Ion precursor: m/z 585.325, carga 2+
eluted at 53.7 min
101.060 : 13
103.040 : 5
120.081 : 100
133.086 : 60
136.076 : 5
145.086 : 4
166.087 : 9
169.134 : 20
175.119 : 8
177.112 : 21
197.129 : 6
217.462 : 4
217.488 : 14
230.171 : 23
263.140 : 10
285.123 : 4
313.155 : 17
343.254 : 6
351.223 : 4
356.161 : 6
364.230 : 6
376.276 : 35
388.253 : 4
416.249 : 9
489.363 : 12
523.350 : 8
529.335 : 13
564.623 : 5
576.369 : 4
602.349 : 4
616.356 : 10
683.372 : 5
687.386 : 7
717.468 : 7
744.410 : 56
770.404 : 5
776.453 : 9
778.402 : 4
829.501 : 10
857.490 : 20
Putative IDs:
* [TMT6plex]-LASDAGIFF, 99%
Chemical formula: C53[13C]4H85N10[15N]O15; Backbone bonds with an ion: 6 of 8; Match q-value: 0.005; Neutral mass: 1168.635 Da; Specificity: one end was not made by the enzyme
Assignments: Imm-F (120.081), y1 (166.087), intact tag (230.171), y2 (313.155), b1 (343.254), b4 (616.356), b5 (687.386), b6 (744.410), a7 (829.501), b7 (857.490)

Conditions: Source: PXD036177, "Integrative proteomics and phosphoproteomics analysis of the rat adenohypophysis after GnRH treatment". The sample analysed here came from Rattus norvegicus. Conditions of this sample: material: adenohypophysis; multiplexed conditions: negative control and GnRH (gonadorelin) treated. Digestion of the proteins employed trypsin. The spectra come from Q Exactive HF, and fragmentation was by HCD.